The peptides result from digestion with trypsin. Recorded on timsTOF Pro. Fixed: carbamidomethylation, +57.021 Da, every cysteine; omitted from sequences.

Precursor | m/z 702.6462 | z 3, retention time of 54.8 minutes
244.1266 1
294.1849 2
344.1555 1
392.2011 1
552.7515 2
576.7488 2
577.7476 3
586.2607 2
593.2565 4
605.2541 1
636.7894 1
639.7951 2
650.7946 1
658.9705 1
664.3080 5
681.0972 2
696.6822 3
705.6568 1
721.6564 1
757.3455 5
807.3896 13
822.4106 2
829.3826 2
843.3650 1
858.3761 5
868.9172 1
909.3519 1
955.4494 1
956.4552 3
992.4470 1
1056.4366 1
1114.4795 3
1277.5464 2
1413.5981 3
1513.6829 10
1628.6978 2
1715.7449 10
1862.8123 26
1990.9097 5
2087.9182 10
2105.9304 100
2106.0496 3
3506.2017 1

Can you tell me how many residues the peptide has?
Length: 17 residues.

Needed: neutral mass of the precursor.
Neutral mass = 3 × (m/z − 1.00728) = 2104.917 Da.

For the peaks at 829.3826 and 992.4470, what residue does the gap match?
They sit 163.0644 apart, and that matches tyrosine (Y) (residue mass 163.0633).

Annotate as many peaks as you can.
294.1849 = y2 +FK | 807.3896 = y7 | 1114.4795 = y9 +CF | 1277.5464 = y10 +Y | 1513.6829 = y12 +VH | 757.3455 = y12++ | 1628.6978 = y13 +D | 1715.7449 = y14 +S | 858.3761 = y14++ | 1862.8123 = y15 +F | 1990.9097 = y16 +K | 664.3080 = y16+++ | 244.1266 = b2 +DK | 593.2565 = b5 +FSD | 829.3826 = b7 +VH | 992.4470 = b8 +Y | 576.7488 = b9++ +C | 2105.9304 = precursor

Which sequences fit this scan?
1. DKFSDVHYCFPGETEFK (0.99)